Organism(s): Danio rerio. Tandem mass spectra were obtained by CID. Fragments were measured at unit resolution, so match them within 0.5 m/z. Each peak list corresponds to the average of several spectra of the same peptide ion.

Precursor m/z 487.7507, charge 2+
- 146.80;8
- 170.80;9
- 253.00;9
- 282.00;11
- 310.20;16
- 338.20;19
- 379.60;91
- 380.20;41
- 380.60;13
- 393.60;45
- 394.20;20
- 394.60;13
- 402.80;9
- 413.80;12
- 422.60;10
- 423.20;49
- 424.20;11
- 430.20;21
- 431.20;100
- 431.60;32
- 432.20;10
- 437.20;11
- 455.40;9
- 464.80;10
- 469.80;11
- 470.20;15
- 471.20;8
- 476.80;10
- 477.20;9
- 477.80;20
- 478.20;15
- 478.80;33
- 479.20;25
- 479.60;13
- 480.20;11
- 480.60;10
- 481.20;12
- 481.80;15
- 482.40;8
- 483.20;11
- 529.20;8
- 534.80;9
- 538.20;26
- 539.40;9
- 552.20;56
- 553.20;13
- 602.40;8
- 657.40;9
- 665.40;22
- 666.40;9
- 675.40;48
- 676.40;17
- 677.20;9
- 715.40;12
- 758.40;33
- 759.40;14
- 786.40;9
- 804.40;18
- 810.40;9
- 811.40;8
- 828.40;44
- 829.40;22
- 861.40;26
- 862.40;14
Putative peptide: LGEHDIYK 0.99
PTMs: none; Calculated monoisotopic mass: 973.4869 Da; Explained intensity: 46%; Order not fixed by the main ion series: none
Peak labels: {"310.20": "y2+", "338.20": "y5++", "402.80": "y6++", "423.20": "y3+", "424.20": "y3+ isotope", "431.20": "y7++", "437.20": "b4+", "478.80": "prec-H2O++", "538.20": "y4+", "552.20": "b5+", "553.20": "b5+ isotope", "665.40": "b6+", "666.40": "b6+ isotope", "675.40": "y5+", "676.40": "y5+ isotope", "786.40": "y6-H2O+", "804.40": "y6+", "810.40": "b7-H2O+", "828.40": "b7+", "829.40": "b7+ isotope", "861.40": "y7+", "862.40": "y7+ isotope"}